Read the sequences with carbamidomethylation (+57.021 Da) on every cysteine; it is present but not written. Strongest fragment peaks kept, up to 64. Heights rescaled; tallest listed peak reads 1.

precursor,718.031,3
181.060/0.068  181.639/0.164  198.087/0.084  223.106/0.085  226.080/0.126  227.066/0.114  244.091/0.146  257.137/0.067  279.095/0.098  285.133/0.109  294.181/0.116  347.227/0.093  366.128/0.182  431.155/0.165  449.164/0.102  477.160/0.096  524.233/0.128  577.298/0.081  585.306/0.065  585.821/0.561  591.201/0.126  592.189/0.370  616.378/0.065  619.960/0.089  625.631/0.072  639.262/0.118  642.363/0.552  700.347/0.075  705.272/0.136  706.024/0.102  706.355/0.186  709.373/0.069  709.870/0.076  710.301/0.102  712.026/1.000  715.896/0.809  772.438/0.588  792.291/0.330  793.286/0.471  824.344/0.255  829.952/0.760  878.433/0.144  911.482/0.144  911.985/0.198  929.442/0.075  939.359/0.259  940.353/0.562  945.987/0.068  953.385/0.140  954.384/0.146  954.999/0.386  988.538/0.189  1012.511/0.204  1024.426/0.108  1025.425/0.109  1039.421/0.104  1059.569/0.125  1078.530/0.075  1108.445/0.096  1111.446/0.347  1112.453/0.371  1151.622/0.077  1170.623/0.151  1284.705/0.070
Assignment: QDSYDLFLGGFRPHTASIK
Confidence in the match: high
Modifications: none
Formula: C98H146N26O29
Monoisotopic mass: 2151.0749 Da
Share of listed intensity explained: 53%
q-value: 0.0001
Source protein: Phosphatidylinositol-3-phosphatase SAC1 (SAC1, P32368)
Position in protein: 495-513
Taxon: Saccharomyces cerevisiae
Neutral mass: 2151.071 Da
Fragment matches: y3 +SIK 347.227; y11 1170.623; y11 2+ 585.821; y12 2+ +L 642.363; y13 2+ +F 715.896; y14 2+ +L 772.438; y15 2+ +D 829.952; y16 2+ +Y 911.482; y17 2+ +S 954.999; y18 2+ +D 1012.511; b2 +QD 244.091; y17-H2O 2+ 945.987; b2-H2O 226.080; b2-NH3 227.066; b4-NH3 477.160; b5-H2O 591.201; b5-NH3 592.189; b6-NH3 705.272; prec-H2O 3+ 712.026; internal YD 279.095; internal DSY 366.128; y16 2+ iso1 911.985

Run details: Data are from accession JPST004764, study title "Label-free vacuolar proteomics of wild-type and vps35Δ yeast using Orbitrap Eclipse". In terms of species, the sample is from Saccharomyces cerevisiae. The study asks which proteins, especially retromer cargoes, accumulate in the vacuole when the retromer subunit Vps35 is missing. Vacuoles were isolated from wild-type and vps35 deletion budding yeast grown to stationary phase and compared by label-free proteomics. Sample conditions: strain: BY4741; material: isolated vacuoles; genotype: vps35 deletion; time: stationary phase. Proteins were proteolysed with trypsin. Mass spectrometer Orbitrap Eclipse, fragmentation HCD.